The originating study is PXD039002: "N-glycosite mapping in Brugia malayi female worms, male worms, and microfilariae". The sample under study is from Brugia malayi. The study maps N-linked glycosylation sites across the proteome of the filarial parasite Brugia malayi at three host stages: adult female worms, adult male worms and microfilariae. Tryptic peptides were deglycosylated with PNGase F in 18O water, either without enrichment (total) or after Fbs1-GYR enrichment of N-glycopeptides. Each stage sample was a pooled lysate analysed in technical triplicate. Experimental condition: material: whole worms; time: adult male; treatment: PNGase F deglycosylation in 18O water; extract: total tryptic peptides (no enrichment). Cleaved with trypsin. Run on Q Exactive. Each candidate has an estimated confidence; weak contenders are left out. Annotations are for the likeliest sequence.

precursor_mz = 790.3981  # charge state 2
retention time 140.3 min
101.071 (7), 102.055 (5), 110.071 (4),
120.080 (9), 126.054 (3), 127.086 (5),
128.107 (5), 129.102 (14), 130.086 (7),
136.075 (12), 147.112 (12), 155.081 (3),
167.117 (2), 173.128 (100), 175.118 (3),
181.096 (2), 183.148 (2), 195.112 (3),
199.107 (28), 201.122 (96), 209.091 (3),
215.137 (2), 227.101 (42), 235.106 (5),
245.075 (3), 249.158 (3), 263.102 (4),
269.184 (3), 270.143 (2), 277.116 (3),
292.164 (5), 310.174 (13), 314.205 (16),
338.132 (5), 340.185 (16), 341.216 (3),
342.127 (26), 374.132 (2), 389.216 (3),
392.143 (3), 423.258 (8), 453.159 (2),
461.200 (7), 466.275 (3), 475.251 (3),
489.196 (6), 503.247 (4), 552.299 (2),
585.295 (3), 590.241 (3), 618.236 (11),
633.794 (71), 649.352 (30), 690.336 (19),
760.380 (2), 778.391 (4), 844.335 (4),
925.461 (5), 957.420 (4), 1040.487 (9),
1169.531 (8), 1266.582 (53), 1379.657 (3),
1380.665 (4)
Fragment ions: y1 = 147.112; y2 = 310.174; y3 = 423.258; y4 = 552.299; y5 = 649.352; y6 = 778.391; y7 = 925.461; y8 = 1040.487; y9 = 1169.531; y10 = 1266.582; y10++ = 633.794; y11 = 1379.657; y11++ = 690.336; b2 = 201.122; b3 = 314.205; y1-H2O = 129.102; y1-NH3 = 130.086; y2-H2O = 292.164; y6-H2O = 760.380; a2 = 173.128; int PE-CO = 199.107; int PE-H2O = 209.091; int PE = 227.101; int DF-CO = 235.106; int ED = 245.075; int DF = 263.102; int FE = 277.116; int IPE = 340.185; int PED = 342.127; int EDF-H2O = 374.132; int EDF = 392.143; int PEDF = 489.196; int PELY = 503.247; int PEDFE = 618.236; imm(E) = 102.055; imm(F) = 120.080; imm(Y) = 136.075; y11 isotope = 1380.665
Top hit: TVIPEDFEPELYK
How sure: very strong, 99%
Calculated mass: 1578.7817 Da
Precursor error: -0.1 ppm
Share of listed intensity explained: 89%
Backbone bonds with an ion: 11 of 12
Precursor neutral mass: 1578.782 Da
Order not fixed by the main ion series: T1-V2